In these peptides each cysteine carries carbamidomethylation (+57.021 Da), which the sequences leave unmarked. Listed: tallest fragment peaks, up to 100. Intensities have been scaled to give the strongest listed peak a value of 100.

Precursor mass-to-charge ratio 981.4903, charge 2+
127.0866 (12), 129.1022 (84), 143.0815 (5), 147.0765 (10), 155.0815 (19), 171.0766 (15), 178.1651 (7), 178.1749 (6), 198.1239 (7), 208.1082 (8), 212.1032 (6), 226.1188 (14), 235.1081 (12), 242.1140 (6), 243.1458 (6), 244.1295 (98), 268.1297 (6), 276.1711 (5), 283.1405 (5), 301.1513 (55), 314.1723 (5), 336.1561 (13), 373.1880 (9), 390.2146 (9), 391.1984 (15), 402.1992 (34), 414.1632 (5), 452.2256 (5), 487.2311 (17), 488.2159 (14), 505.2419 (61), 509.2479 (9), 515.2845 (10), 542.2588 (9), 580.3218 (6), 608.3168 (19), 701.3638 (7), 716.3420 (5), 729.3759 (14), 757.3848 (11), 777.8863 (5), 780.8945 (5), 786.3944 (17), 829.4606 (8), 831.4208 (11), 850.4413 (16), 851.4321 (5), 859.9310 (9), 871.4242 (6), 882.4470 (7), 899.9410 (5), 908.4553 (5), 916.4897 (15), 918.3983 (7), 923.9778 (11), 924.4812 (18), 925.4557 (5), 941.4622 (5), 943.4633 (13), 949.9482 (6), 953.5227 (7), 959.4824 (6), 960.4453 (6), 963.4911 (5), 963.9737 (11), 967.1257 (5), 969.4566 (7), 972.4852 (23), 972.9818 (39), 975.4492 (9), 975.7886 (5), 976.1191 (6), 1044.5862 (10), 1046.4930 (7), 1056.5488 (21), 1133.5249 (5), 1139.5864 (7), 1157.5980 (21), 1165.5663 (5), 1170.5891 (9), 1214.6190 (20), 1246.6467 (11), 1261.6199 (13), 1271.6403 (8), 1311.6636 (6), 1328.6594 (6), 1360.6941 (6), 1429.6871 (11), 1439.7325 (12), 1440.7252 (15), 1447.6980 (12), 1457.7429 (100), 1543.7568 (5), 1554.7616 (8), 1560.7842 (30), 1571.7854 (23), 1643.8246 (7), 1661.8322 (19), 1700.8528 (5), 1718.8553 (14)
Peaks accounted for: 147.0765 is y1 +Q; 244.1295 is y2 +P; 301.1513 is y3 +G; 402.1992 is y4 +T; 515.2845 is y5 +L; 701.3638 is y6 +W; 829.4606 is y7 +K; 916.4897 is y8 +S; 1044.5862 is y9 +K; 1246.6467 is y11 +SD; 1360.6941 is y12 +N; 1457.7429 is y13 +P; 729.3759 is y13(2+); 1571.7854 is y14 +N; 786.3944 is y14(2+); 850.4413 is y15(2+) +K; 923.9778 is y16(2+) +F; 391.1984 is b3 +DFK; 505.2419 is b4 +N; 716.3420 is b6 +PN; 918.3983 is b8 +SD; 1046.4930 is b9 +K; 1133.5249 is b10 +S; 1261.6199 is b11 +K; 1447.6980 is b12 +W; 1560.7842 is b13 +L; 780.8945 is b13(2+); 1661.8322 is b14 +T; 831.4208 is b14(2+); 1718.8553 is b15 +G; 859.9310 is b15(2+); 908.4553 is b16(2+) +P; 226.1188 is y2-H2O; 283.1405 is y3-H2O; 1439.7325 is y13-H2O; 1440.7252 is y13-NH3; 1554.7616 is y14-NH3; 777.8863 is y14-NH3(2+); 373.1880 is b3-H2O; 487.2311 is b4-H2O; 488.2159 is b4-NH3; 1429.6871 is b12-H2O; 1543.7568 is b13-NH3; 1643.8246 is b14-H2O; 1700.8528 is b15-H2O; 899.9410 is b16-NH3(2+); 235.1081 is a2; 972.4852 is p-H2O(2+); 972.9818 is p-NH3(2+); 127.0866 is int GP-CO; 155.0815 is int GP; 212.1032 is int NP; 243.1458 is int KN; 276.1711 is int FK; 390.2146 is int FKN; 414.1632 is int PNSD; 542.2588 is int PNSDK; 924.4812 is y16(2+)+i
Sequence: DFKNPNSDKSKWLTGPQ, near certain
PTMs: none | Calculated mass: 1960.9643 Da | Mass error: +0.9 ppm | Intensity explained: 69% | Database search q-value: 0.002 | Protein: Enolase 1 (ENO1, P00924) | Protein's organism: Saccharomyces cerevisiae | Observed mass: 1960.966 Da | Stretches of unproven order: S7-D8

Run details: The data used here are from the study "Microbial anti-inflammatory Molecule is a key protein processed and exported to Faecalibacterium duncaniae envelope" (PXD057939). The sample analysed here came from Faecalibacterium duncaniae. No enzymatic digestion preceded the measurement of these peptides. The instrument in this experiment was Orbitrap Fusion Lumos; ions were fragmented by HCD.